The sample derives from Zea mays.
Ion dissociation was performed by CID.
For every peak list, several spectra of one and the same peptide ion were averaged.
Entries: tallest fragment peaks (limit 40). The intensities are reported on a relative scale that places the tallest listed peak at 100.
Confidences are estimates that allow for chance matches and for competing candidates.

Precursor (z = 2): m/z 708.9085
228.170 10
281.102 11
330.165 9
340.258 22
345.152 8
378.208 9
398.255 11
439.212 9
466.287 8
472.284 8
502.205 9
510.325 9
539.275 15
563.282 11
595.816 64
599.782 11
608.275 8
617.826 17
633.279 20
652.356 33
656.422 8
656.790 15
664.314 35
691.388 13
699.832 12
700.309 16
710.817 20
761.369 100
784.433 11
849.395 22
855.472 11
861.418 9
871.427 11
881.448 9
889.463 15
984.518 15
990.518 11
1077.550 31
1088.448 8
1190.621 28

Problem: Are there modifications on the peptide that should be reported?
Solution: No, there is none to report.

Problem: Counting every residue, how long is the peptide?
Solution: Its length is 12 residues.

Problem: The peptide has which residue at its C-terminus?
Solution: Lysine, written K.

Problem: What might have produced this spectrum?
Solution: IIISTKPPQEYK (confidence 0.99)

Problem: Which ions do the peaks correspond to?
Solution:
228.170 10 n/a
281.102 11 n/a
330.165 9 n/a
340.258 22 b3
345.152 8 n/a
378.208 9 n/a
398.255 11 n/a
439.212 9 y3
466.287 8 n/a
472.284 8 n/a
502.205 9 n/a
510.325 9 b5-18
539.275 15 y9^2
563.282 11 n/a
595.816 64 y10^2
599.782 11 n/a
608.275 8 n/a
617.826 17 n/a
633.279 20 n/a
652.356 33 y11^2
656.422 8 b6
656.790 15 n/a
664.314 35 y5
691.388 13 n/a
699.832 12 n/a
700.309 16 n/a
710.817 20 n/a
761.369 100 y6
784.433 11 n/a
849.395 22 n/a
855.472 11 n/a
861.418 9 n/a
871.427 11 n/a
881.448 9 n/a
889.463 15 y7
984.518 15 n/a
990.518 11 y8
1077.550 31 y9
1088.448 8 n/a
1190.621 28 y10

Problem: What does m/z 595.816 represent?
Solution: Peak at m/z 595.816, assigned y10^2: the last 10 residues (ISTKPPQEYK), charge 2+.

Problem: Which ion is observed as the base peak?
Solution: m/z 761.369 is identified as y6, representing the last 6 residues (PPQEYK), charge 1+.

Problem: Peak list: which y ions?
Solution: y3, y5, y6, y7, y8, y9, y10 and y11.

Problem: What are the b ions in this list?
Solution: b3 and b6.